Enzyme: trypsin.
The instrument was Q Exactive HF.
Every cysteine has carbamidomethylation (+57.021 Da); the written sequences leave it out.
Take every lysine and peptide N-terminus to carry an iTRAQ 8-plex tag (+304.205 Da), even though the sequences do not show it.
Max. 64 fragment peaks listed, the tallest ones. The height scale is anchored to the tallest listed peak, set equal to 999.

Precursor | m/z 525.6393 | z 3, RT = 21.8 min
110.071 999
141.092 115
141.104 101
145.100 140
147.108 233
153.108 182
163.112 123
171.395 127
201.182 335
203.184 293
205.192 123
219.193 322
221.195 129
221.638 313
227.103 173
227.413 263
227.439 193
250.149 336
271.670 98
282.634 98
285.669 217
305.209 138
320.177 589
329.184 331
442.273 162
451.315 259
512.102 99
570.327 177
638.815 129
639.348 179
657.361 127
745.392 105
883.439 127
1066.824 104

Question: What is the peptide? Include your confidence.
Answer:
1. HGASPELQK | 95%

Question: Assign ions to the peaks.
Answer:
| m/z | ion |
|---|---|
| 451.32 | y1 |
| 442.27 | b1 |
| 221.64 | b1²⁺ |
| 250.15 | b2²⁺ |
| 570.33 | b3 |
| 285.67 | b3²⁺ |
| 657.36 | b4 |
| 329.18 | b4²⁺ |
| 639.35 | b4-H2O |
| 320.18 | b4-H2O²⁺ |
| 227.10 | internal PE |
| 110.07 | imm(H) |
| 305.21 | intact tag |

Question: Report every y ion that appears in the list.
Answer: y1.

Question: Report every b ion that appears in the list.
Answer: b1, b2, b3 and b4.

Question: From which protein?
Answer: Peroxisomal biogenesis factor 11 beta (A0A8C2QS50), residues 37 to 45; number of other genes with the same peptide: 2.